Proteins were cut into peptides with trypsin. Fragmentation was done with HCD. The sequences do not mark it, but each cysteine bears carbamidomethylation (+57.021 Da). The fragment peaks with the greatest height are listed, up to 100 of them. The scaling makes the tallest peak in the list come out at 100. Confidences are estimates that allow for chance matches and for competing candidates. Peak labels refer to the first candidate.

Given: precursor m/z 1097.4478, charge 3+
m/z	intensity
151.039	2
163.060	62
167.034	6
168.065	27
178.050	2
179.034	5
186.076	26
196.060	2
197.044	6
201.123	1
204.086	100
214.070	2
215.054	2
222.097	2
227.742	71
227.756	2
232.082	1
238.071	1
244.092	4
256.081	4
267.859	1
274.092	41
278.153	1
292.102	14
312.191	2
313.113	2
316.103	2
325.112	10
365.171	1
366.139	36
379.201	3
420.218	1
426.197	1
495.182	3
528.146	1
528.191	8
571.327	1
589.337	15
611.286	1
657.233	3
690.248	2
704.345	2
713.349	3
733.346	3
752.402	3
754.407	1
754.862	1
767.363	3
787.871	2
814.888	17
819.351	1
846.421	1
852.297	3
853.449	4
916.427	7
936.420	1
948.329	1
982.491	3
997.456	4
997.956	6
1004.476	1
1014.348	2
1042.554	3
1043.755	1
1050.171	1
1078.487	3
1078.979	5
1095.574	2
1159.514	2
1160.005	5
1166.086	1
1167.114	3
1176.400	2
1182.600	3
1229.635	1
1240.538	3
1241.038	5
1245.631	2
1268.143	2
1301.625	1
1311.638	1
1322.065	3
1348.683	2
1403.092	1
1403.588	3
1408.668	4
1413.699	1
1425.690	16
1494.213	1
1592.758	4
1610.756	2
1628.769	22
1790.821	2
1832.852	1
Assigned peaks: 278.153 y2 +MK | 379.201 y3 +T | 589.337 y5 +PL | 752.402 y6 +Y | 853.449 y7 +T | 982.491 y8 +E | 1095.574 y9 +L | 1182.600 y10 +S | 1311.638 y11 +E | 244.092 b2 +NE | 571.327 y5-H2O | 313.113 b3-H2O | 426.197 b4-H2O | 819.351 b7-H2O | 168.065 HexNAc-2H2O | 186.076 HexNAc-H2O | 204.086 HexNAc | 366.139 HexHexNAc | 528.191 Hex2HexNAc | 611.286 Y2+++ | 713.349 Y0++ | 814.888 Y1++ | 916.427 Y2++ | 997.456 Y3++ | 1078.487 Y4++ | 1159.514 Y5++ | 1425.690 Y0 | 1628.769 Y1 | 201.123 internal SL | 312.191 internal PLT | 997.956 Y3++ 13C | 1160.005 Y5++ 13C
Suggested sequence: NESLETYPLTMK plus an N-glycan near 1865 Da; its composition is open (prob. 0.90)
Observed mass: 3289.322 Da